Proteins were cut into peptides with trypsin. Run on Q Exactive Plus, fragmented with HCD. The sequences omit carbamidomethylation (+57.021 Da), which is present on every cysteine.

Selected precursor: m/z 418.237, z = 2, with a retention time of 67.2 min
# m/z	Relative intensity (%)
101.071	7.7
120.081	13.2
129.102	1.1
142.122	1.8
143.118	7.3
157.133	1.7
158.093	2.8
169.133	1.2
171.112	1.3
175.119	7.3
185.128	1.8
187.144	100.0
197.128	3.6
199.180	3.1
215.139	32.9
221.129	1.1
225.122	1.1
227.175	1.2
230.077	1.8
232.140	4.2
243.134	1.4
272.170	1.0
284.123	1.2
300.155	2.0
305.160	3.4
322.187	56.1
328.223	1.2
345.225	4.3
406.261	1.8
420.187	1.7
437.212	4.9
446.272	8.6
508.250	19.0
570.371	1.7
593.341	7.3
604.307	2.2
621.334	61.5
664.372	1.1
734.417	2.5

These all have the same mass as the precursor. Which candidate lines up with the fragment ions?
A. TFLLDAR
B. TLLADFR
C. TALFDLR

B
b and y ion matches: 2 for A, 8 for B and 2 for C.

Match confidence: 99%
Explained peaks:
- y1, 175.119
- y2, 322.187
- y3, 437.212
- y4, 508.250
- y5, 621.334
- y6, 734.417
- b2, 215.139
- b3, 328.223
- y1-NH3, 158.093
- y2-NH3, 305.160
- y3-NH3, 420.187
- y5-NH3, 604.307
- b2-H2O, 197.128
- a2, 187.144
- internal LA-CO, 157.133
- internal LA, 185.128
- internal LL-CO, 199.180
- internal LL, 227.175
- internal LAD, 300.155
- F immonium, 120.081